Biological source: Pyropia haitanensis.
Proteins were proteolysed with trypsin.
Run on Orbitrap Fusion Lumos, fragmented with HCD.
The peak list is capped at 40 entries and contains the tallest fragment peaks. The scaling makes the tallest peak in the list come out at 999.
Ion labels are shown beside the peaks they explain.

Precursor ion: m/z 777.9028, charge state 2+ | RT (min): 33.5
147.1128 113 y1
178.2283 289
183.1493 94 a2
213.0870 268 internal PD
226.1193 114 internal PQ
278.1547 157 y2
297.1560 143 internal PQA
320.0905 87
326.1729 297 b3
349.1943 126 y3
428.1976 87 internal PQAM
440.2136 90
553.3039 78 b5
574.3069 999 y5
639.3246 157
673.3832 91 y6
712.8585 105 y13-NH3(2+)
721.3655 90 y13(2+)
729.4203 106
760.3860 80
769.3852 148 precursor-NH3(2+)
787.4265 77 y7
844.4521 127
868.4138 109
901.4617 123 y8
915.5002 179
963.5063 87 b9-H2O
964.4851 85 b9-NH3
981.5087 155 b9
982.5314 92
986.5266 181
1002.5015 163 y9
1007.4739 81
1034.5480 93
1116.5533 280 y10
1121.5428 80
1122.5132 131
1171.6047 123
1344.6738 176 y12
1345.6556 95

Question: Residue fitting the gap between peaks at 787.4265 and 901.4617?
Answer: The interval measures 114.0352 and matches asparagine (N), residue mass 114.0429.

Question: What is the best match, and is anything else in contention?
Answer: LPDLNTNNVPQAMK - firm

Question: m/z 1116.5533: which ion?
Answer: That peak, m/z 1116.5533, is y10: the last 10 residues (NTNNVPQAMK), charge 1+.

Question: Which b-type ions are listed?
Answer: b3, b5 and b9.

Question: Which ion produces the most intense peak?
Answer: That peak, m/z 574.3069, is y5: the last 5 residues (PQAMK), charge 1+.

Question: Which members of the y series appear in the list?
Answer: y1, y2, y3, y5, y6, y7, y8, y9, y10, y12 and y13.